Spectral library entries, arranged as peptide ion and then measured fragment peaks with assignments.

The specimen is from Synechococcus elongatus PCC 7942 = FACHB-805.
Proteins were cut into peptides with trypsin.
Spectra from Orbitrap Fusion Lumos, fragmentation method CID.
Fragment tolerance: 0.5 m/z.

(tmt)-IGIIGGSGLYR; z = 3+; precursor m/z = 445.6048
(230.2,15)
(287.2,10)
(289.2,7) y5-H2O++
(298.2,8) y5++
(313.6,20)
(314.3,6)
(338.2,13) y2+
(342.3,27) b5++
(343.3,7)
(346.2,72)
(355.3,22) y7++
(360.2,33)
(370.7,11) b6++
(376.3,14)
(377.4,6)
(380.5,7)
(382.3,14) b2-H2O+
(396.2,18)
(400.4,12) b2+
(401.3,9)
(402.6,24)
(403.3,9)
(410.1,6)
(412.3,7)
(414.4,25) b7++
(417.3,14)
(423.2,7)
(424.0,10)
(427.3,31)
(428.3,12)
(429.2,10)
(431.2,27)
(434.0,20)
(436.6,21)
(437.5,7)
(438.9,10)
(439.7,10)
(451.3,10) y3+
(452.7,15)
(460.3,10)
(488.4,37)
(499.4,9) b9++
(508.3,24) y4+
(512.7,10)
(513.4,100) b3+
(514.3,21) b3+ iso1
(515.3,12)
(516.5,6)
(544.4,22)
(595.4,8) y5+
(626.5,46) b4+
(627.6,11) b4+ iso1
(634.4,10)
(652.4,9) y6+
(678.4,10)
(683.6,8) b5+
(691.3,63)
(692.4,13)
(705.5,6)
(709.4,18) y7+
(733.5,7)
(734.5,9)
(735.4,6)
(791.5,12)
Confidence in the match: confident

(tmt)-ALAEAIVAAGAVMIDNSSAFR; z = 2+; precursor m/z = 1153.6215
(414.3,11) b2+
(485.4,14) b3+
(614.5,40) b4+
(674.4,14)
(681.3,19) y6+
(685.4,40) b5+
(686.4,23)
(739.4,9)
(770.6,11) a6+
(796.4,9) y7+
(797.7,11)
(798.7,46) b6+
(799.6,16) b6+ iso1
(897.6,58) b7+
(898.7,13) b7+ iso1
(968.7,37) b8+
(969.8,19) b8+ iso1
(980.7,11)
(987.6,10)
(1017.0,16)
(1027.6,9)
(1039.7,38) b9+
(1040.7,31)
(1041.6,11)
(1064.7,11)
(1067.8,10)
(1082.8,15)
(1096.7,9) b10+
(1098.7,12)
(1099.7,17)
(1100.8,26)
(1107.1,15)
(1108.2,26)
(1109.7,20)
(1110.9,13)
(1114.7,19)
(1117.7,43)
(1118.6,29)
(1125.9,16)
(1132.9,17)
(1135.6,100)
(1136.7,98)
(1137.6,10)
(1139.7,22) y10+
(1140.7,15) y10+ iso1
(1207.0,16)
(1210.4,9)
(1267.0,17) b12+
(1267.8,29) y12+
(1268.7,26) y12+ iso1
(1269.8,10)
(1313.7,12)
(1320.3,9)
(1338.8,40) y13+
(1339.6,18) y13+ iso1
(1398.2,11)
(1409.8,26) y14+
(1410.8,14) y14+ iso1
(1411.8,21)
(1508.8,28) y15+
(1509.8,21) y15+ iso1
(1622.9,10)
(1632.1,11)
(1692.9,10) y17+
Confidence in the match: confident